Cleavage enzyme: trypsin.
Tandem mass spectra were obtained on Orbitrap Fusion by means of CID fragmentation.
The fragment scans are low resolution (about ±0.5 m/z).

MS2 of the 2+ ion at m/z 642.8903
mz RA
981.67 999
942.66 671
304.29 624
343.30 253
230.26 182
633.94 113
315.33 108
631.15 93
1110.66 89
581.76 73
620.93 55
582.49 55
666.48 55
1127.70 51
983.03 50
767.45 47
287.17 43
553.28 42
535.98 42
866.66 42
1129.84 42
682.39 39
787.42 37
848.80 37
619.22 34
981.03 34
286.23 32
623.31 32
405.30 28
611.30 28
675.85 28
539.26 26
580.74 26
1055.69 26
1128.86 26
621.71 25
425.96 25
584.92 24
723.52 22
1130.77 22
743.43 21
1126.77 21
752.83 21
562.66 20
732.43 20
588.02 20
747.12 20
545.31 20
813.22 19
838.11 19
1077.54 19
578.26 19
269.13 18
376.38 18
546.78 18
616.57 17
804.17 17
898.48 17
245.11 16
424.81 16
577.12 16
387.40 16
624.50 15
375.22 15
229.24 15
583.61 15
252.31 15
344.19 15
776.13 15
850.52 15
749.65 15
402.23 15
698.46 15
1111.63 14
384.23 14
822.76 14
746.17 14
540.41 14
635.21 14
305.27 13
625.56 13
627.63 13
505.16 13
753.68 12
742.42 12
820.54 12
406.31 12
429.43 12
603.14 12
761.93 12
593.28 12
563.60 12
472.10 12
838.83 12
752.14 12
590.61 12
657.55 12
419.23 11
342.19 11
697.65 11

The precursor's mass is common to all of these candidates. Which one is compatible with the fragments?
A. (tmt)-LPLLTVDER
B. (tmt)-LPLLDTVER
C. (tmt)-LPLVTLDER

Option: A; peptide: (tmt)-LPLLTVDER. How many b and y ions match? 13 for A, 11 for B and 11 for C.

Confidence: 99%
Identified fragments:
981.67 b7
942.66 y8
304.29 y2
343.30 b1
633.94 prec-H2O²⁺
315.33 a1
1110.66 b8
666.48 b4
767.45 b5
287.17 y2-NH3
553.28 b3
866.66 b6
619.22 y5
286.23 y2-H2O
732.43 y6
1111.63 b8+i